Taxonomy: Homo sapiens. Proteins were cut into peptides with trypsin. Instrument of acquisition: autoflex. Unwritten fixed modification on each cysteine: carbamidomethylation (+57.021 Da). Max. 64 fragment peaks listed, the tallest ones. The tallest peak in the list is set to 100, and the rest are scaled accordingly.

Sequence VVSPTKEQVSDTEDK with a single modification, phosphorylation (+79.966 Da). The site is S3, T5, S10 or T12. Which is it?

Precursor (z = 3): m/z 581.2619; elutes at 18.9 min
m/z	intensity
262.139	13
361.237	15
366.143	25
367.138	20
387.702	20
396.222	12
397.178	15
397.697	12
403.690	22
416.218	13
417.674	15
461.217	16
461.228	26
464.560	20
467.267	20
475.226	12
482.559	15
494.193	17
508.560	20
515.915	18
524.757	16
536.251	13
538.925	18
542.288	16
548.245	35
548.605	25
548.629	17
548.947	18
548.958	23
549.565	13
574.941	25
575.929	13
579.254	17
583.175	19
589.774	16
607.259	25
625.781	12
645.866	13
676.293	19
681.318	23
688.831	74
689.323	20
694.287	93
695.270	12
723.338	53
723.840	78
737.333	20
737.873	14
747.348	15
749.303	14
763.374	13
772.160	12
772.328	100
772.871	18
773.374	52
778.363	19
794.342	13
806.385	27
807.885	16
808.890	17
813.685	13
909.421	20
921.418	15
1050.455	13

The modified residue is S3: VVS(ph)PTKEQVSDTEDK. Modification at S3 explains b3 at 366.143 and y12 2+ at 688.831; modification at T5 does not. The evidence from b3 at 366.143, y12 2+ at 688.831 and y6 at 694.287 fits S3 and not S10. The ions y5 at 607.259, y12 2+ at 688.831 and y6 at 694.287 fit S3 and not T12.

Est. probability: 99%
Ions assigned: y2 +DK = 262.139, y5 +DTE = 607.259, y6 +S = 694.287, y7 2+ +V = 397.178, y8 +Q = 921.418, y8 2+ = 461.217, y9 +E = 1050.455, y10 2+ +K = 589.774, y12 2+ +PT = 688.831, y13 2+ +S(ph) = 772.328, y14 3+ +V = 548.245, b3 +VVS(ph) = 366.143, b8 2+ = 475.226, b9 2+ +V = 524.757, b11 2+ +SD = 625.781, y13-H3PO4 2+ = 723.338, y14-H3PO4 2+ = 772.871, parent-H3PO4 3+ = 548.605, y13-H3PO4 2+ isotope = 723.840